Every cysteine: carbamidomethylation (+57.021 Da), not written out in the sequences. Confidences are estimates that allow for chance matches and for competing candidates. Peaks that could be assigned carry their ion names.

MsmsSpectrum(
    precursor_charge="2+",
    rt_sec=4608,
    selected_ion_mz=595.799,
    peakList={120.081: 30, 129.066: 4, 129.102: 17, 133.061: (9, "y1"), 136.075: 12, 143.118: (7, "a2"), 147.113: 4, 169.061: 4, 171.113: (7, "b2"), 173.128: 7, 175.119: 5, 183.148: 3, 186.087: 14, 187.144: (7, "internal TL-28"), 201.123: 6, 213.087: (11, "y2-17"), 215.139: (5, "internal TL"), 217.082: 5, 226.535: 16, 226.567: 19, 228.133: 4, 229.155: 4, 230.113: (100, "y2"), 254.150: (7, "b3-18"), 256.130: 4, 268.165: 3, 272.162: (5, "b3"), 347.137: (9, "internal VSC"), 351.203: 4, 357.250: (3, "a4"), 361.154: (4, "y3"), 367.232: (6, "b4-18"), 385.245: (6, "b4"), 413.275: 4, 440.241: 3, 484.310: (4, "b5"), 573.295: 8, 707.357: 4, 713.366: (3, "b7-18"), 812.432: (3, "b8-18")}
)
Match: VATLVSCVMPN (0.99)
Modified residues: only the fixed ones
Formula: C50H87N13O16S2
Monoisotopic mass: 1189.5835 Da
Backbone bonds with an ion: 7 of 10
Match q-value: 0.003
Protein: Methionine--tRNA ligase (metG, H9UC66)
Protein positions: 456-466
Residues the ladder does not order: V1-A2, S6-V8

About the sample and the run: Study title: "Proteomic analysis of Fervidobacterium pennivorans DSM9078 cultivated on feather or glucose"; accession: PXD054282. Material from Fervidobacterium pennivorans DSM 9078 was analysed. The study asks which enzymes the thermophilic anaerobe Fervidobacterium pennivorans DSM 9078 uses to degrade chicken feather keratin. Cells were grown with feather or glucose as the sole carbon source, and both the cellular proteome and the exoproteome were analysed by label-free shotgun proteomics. Sample details: strain: DSM 9078; genome: CP003260. Proteolysis: trypsin. Recorded on Orbitrap Exploris 480.